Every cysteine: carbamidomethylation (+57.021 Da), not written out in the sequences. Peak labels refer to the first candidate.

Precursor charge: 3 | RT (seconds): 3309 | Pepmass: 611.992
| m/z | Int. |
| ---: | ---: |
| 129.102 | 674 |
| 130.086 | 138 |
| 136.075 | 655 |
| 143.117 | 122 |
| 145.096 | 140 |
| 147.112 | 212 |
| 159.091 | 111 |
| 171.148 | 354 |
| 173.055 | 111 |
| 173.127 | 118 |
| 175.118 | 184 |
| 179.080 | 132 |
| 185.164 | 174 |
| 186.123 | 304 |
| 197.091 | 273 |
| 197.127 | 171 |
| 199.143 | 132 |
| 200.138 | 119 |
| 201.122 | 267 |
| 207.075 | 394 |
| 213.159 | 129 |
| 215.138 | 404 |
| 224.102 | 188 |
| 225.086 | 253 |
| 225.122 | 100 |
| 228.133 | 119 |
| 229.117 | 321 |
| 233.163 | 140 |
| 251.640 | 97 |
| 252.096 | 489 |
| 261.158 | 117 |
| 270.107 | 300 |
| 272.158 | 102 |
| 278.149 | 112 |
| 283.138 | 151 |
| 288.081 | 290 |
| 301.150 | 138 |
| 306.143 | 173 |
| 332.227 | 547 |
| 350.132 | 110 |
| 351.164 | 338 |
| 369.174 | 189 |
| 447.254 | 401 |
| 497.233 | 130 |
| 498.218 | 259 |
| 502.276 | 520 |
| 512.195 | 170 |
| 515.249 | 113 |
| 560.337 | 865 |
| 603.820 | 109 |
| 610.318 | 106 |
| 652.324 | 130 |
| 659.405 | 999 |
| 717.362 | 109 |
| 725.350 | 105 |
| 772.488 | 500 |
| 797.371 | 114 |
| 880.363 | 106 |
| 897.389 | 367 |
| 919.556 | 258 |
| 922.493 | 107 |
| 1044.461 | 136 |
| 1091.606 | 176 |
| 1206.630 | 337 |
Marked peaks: -
Leading candidate: no reliable match

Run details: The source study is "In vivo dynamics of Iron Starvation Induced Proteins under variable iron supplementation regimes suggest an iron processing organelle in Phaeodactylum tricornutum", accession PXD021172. Derived from Phaeodactylum tricornutum. The sample: material: cells. The proteins were cleaved with trypsin. The instrument was Q Exactive Plus.